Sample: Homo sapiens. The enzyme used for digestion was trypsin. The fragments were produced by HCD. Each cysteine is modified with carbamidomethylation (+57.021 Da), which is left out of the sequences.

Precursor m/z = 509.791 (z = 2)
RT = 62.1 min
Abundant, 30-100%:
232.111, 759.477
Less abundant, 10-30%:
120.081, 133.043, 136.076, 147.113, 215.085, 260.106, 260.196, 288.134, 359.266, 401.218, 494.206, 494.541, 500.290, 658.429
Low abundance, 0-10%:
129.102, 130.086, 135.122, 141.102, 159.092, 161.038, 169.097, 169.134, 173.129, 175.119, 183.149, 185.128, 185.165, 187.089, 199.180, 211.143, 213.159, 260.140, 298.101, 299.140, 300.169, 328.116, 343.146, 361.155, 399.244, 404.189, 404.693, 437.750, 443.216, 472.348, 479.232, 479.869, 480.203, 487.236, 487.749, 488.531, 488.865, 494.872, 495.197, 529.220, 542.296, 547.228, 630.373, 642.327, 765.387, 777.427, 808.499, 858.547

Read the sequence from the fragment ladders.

The precursor m/z of 509.791 at charge 2+ translates to a neutral mass of 1017.567 Da.

Take water plus a proton (19.018) as the start and read the y series from the C-terminus:
y1 147.113: +128.095 = K
y2 260.196: +113.083 = L/I
y3 359.266: +99.070 = V
y4 472.348: +113.082 = L/I
y5 658.429: +186.081 = W
y6 759.477: +101.048 = T
y7 858.547: +99.070 = V
Remaining mass between the last y ion and MH+: 160.03 = C(+57.02)

b ladder as read from the N-terminus, with a proton (1.007) as the base:
b2 260.106: +259.099 = a gap consistent with C(+57.02) + V, or M + Q
b3 361.155: +101.049 = T
b4 547.228: +186.073 = W

With a calculated mass of 1017.568 Da, CVTWIVLK is the matched peptide. The masses do not tell L from I, so that choice is not read from the ladders.

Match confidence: 0.99
Annotated peaks: y1-H2O = 129.102; y1-NH3 = 130.086; a1 = 133.043; y1 = 147.113; immonium W = 159.092; int(IV-CO) = 185.165; int(IV) = 213.159; a2 = 232.111; b2 = 260.106; int(TW-CO) = 260.140; y2 = 260.196; int(TW) = 288.134; int(WI) = 300.169; b3-H2O = 343.146; y3 = 359.266; b3 = 361.155; int(WIV) = 399.244; int(TWI) = 401.218; y4 = 472.348; int(VTWI) = 500.290; b4-H2O = 529.220; b4 = 547.228; y5 = 658.429; y6 = 759.477; y7 = 858.547